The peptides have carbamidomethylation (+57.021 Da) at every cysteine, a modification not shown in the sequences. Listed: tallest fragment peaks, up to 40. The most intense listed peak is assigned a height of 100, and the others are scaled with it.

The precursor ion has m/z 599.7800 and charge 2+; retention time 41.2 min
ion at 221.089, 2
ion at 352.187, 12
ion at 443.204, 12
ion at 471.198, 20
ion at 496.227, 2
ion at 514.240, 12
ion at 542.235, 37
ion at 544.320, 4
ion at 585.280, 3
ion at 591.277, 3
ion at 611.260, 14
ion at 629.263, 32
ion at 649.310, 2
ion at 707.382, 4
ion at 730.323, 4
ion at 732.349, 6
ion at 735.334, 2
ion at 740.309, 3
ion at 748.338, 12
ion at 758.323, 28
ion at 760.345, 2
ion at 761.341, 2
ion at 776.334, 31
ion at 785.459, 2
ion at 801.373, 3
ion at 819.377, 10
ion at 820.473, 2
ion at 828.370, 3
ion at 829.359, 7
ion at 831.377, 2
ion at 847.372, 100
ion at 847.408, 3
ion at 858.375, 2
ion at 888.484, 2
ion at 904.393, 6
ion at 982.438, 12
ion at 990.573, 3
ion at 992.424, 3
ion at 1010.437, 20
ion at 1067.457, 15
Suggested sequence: DFAHASFAYGL
Confidence: high, 99%
PTMs: none
Elemental formula: C57H75N13O16
Precursor mass error: -0.0 ppm
Backbone bonds with an ion: 7 of 10
Species: Caulobacter vibrioides
Peptide ends: one end was not made by the enzyme
Residues the ladder does not order: D1-H4
Labelled peaks: 352.187 = y3, 443.204 = a4, 471.198 = b4, 514.240 = a5, 542.235 = b5, 611.260 = b6-H2O, 629.263 = b6, 748.338 = a7, 758.323 = b7-H2O, 776.334 = b7, 819.377 = a8, 829.359 = b8-H2O, 847.372 = b8, 847.408 = y8-H2O, 982.438 = a9, 992.424 = b9-H2O, 1010.437 = b9, 1067.457 = b10

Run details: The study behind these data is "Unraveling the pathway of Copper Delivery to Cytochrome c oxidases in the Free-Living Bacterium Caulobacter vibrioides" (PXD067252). Source organism: Caulobacter vibrioides NA1000. Experimental condition: strain: NA1000; material: whole cells. Digestion of the proteins employed trypsin. Spectrometer: timsTOF Pro.